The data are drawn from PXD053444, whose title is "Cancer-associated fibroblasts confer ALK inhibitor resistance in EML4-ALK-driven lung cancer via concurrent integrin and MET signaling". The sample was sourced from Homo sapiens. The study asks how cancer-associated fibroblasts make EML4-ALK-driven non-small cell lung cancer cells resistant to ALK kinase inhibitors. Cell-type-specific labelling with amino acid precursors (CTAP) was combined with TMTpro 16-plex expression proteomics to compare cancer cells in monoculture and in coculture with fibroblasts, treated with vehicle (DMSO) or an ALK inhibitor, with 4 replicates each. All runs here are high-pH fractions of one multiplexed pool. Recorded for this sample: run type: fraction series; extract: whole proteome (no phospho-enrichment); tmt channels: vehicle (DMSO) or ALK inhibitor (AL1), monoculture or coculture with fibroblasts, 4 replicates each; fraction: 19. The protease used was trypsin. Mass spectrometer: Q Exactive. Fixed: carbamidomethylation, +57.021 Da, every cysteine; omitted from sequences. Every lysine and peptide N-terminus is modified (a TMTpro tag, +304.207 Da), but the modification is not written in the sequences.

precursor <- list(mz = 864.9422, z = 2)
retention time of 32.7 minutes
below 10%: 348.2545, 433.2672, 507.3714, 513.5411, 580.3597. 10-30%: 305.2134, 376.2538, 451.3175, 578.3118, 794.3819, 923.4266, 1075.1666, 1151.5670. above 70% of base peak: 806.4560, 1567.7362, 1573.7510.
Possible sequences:
- ASDSEEPEEK | confident
Molecular formula: C60[13C]14H119N13[15N]4O29
Calculated monoisotopic mass: 1727.8711 Da
Share of listed intensity explained: 50%
Backbone bonds with an ion: 6 of 9
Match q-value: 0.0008
Protein match: Endoplasmic reticulum junction formation protein lunapark (LNPK, Q9C0E8)
Residues: 383-392
Order taken from the database: S2-D3, S4-E5, P7-E8
Assigned peaks:
y4+	806.4560
b6+	923.4266
y7+	1151.5670
b3+	578.3118
b5+	794.3819
y1+	451.3175
b1+	376.2538
intact tag	305.2134
y2+	580.3597
a1+	348.2545